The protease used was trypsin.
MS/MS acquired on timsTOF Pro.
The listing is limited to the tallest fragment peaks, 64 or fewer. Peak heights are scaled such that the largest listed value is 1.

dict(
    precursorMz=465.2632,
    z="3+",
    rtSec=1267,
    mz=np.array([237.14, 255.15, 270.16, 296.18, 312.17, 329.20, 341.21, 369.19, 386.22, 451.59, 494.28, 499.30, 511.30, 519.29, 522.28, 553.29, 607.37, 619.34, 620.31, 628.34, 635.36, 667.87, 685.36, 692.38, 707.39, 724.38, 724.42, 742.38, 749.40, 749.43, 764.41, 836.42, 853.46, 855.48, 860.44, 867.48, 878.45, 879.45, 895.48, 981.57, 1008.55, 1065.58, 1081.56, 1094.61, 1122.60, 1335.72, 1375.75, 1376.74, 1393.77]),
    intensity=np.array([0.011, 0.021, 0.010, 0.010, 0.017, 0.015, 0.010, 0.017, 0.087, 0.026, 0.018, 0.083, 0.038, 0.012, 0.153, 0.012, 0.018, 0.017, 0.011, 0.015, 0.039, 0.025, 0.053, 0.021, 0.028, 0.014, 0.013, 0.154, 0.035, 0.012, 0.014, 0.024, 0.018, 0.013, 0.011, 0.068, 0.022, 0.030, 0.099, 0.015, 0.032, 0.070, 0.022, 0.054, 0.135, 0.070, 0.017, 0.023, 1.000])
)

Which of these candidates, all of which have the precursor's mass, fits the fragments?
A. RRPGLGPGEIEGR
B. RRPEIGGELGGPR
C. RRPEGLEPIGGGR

B

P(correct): 0.99
Interpreted peaks: {"329.20": "y3", "386.22": "y4", "499.30": "y5", "628.34": "y6", "685.36": "y7", "742.38": "y8", "855.48": "y9", "1081.56": "y11", "619.34": "y12 2+", "270.16": "b4 2+", "895.48": "b8", "1008.55": "b9", "1065.58": "b10", "1122.60": "b11", "255.15": "y2-NH3", "312.17": "y3-NH3", "369.19": "y4-NH3", "724.38": "y8-H2O", "296.18": "b2-NH3", "522.28": "b4-NH3", "635.36": "b5-NH3", "692.38": "b6-NH3", "749.40": "b7-NH3", "878.45": "b8-NH3", "553.29": "b11-NH3 2+", "867.48": "a8", "1094.61": "a11", "1393.77": "parent"}